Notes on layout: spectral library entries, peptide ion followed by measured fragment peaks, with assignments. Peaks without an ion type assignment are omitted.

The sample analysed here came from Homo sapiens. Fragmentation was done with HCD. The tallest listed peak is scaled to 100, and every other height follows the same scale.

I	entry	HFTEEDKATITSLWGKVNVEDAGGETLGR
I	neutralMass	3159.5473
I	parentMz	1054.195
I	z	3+
# Mass, abundance (%), ion
120.080, 12, imm. F
159.092, 17, imm. W
175.119, 25, y1
186.124, 17, int(GK)
232.140, 8, y2
257.140, 64, a2
285.135, 100, b2
372.204, 9, int(WGK)
386.183, 10, b3
446.273, 15, y4
515.224, 10, b4
644.268, 10, b5
671.813, 7, b12-H2O^2
689.359, 16, y7
722.873, 9, y14^2
723.371, 12, y14^2 isotope
751.388, 10, y15^2
759.294, 21, b6
760.395, 59, y8
844.423, 11, y16^2
875.421, 30, y9
887.388, 9, b7
922.961, 7, b16^2
940.411, 8, b8-H2O
963.492, 8, b17-H2O^2
972.501, 12, b17^2
1004.464, 47, y10
1008.503, 8, y28^3
1059.474, 7, b9
1103.533, 26, y11
1172.557, 12, b10
1200.547, 7, y12-NH3
1201.632, 7, y23^2
1202.139, 12, y23^2 isotope
1217.576, 73, y12
1316.644, 59, y13
1438.716, 20, y27^2
1444.739, 14, y14
1455.718, 8, b13-H2O
1473.723, 9, b13
1501.762, 57, y15
1512.254, 8, y28^2
1687.840, 20, y16
1989.001, 7, y19
END
ID confidence: firm, 99%

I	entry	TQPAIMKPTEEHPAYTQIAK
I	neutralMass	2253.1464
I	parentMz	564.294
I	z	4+
# Mass, abundance (%), ion
101.072, 14, imm. Q
110.072, 52, imm. H
129.103, 100, y1-H2O
130.087, 18, y1-NH3
136.076, 31, imm. Y
141.103, 42, int(PA-CO)
147.113, 37, y1
169.098, 92, int(PA)
202.119, 12, a2
212.103, 15, b2-H2O
218.150, 29, y2
230.114, 80, b2
260.143, 18, int(MK)
282.182, 55, int(PAI)
413.222, 14, int(PAIM)
446.251, 36, y8^2
541.320, 9, int(PAIMK)
560.339, 9, y5
561.267, 12, int(PAYTQ)
594.253, 22, int(PTEEH)
643.339, 9, y17^3
643.672, 14, y17^3 isotope
675.688, 49, y18^3
694.349, 10, y12^2
723.406, 22, y6
733.867, 13, y13-H2O^2
742.873, 76, y13^2
794.442, 17, y7
806.921, 26, y14^2
847.915, 20, b15^2
872.440, 19, y15^2
872.942, 23, y15^2 isotope
891.496, 80, y8
928.986, 10, y16^2
929.488, 14, y16^2 isotope
1028.554, 9, y9
END
ID confidence: firm, 99%

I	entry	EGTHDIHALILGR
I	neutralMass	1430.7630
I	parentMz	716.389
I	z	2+
# Mass, abundance (%), ion
110.072, 29, imm. H
158.093, 7, y1-NH3
175.119, 20, y1
199.181, 8, int(LI-CO)
209.104, 5, int(HA)
215.114, 6, y2-NH3
227.175, 4, int(LI)
232.141, 18, y2
239.113, 6, int(TH)
253.093, 20, int(HD)
322.188, 9, int(IHA)
328.197, 6, y3-NH3
345.225, 31, y3
354.140, 7, int(THD)
366.177, 9, int(HDI)
390.246, 5, y7^2
407.168, 24, b4-H2O
411.163, 6, int(GTHD)
422.191, 4, b8-H2O^2
425.176, 5, b4
435.271, 9, int(IHAL)
437.215, 4, int(DIHA)
458.309, 25, y4
478.733, 4, b9-H2O^2
522.195, 95, b5-H2O
540.205, 15, b5
571.394, 33, y5
572.833, 23, y10^2
625.291, 7, a6
635.278, 24, b6-H2O
642.430, 71, y6
651.867, 7, y12^2
653.287, 11, b6
707.384, 45, prec-H2O^2
707.884, 46, prec-H2O^2 isotope
762.466, 4, y7-NH3
772.338, 10, b7-H2O
779.489, 100, y7
843.375, 10, b8-H2O
892.573, 65, y8
956.465, 9, b9-H2O
974.467, 6, b9
1007.600, 65, y9
1069.550, 5, b10-H2O
1144.663, 5, y10
END
ID confidence: firm, 99%

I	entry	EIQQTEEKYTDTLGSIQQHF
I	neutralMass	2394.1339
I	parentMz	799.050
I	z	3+
# Mass, abundance (%), ion
136.076, 3, imm. Y
215.138, 10, a2
225.123, 3, b2-H2O
243.134, 3, b2
303.144, 8, y2
353.180, 9, b3-H2O
371.191, 6, b3
414.174, 3, y3-NH3
481.240, 2, b4-H2O
499.251, 6, b4
542.234, 3, y4-NH3
559.260, 14, y4
582.287, 3, b5-H2O
600.299, 2, b5
616.790, 6, b10-H2O^2
672.350, 10, y5
683.309, 5, b11^2
718.344, 6, y18^3
724.828, 26, b12-H2O^2
733.833, 20, b12^2
759.372, 18, y6
781.372, 17, b13-H2O^2
790.372, 6, b13^2
793.048, 8, prec-H2O^3
809.883, 3, b14-H2O^2
816.398, 100, y7
818.891, 3, b14^2
853.396, 7, b15-H2O^2
898.420, 2, y15^2
929.482, 11, y8
948.945, 12, y16^2
1004.463, 7, y17-NH3^2
1012.977, 10, y17^2
1030.526, 7, y9
1068.497, 7, y18-NH3^2
1131.518, 6, b9-H2O
1145.560, 8, y10
1149.551, 3, b9
1365.607, 6, b11
1448.647, 5, b12-H2O
END
ID confidence: firm, 99%

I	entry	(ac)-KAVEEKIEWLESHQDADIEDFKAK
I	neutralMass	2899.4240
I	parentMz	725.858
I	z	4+
# Mass, abundance (%), ion
101.071, 28, imm. Q
102.055, 28, imm. E
110.071, 40, imm. H
120.080, 62, imm. F
129.102, 99, y1-H2O
130.086, 17, y1-NH3
143.117, 17, a1
147.112, 18, y1
159.091, 53, imm. W
171.112, 16, b1
201.122, 23, y2-NH3
215.138, 100, int(IE-CO)
243.133, 67, int(IE)
245.076, 16, int(ED)
258.144, 19, int(EK)
429.211, 22, int(IEW)
493.311, 16, y4
719.365, 16, y6-H2O
721.352, 66, prec-H2O^4
721.606, 65, prec-NH3^4
737.380, 20, y6
752.355, 18, y13^2
816.877, 18, y14^2
850.459, 15, y7
873.417, 24, y15^2
875.437, 22, b14^2
966.459, 85, y16^2
1030.978, 16, y17^2
1151.545, 18, y10
END
ID confidence: firm, 98%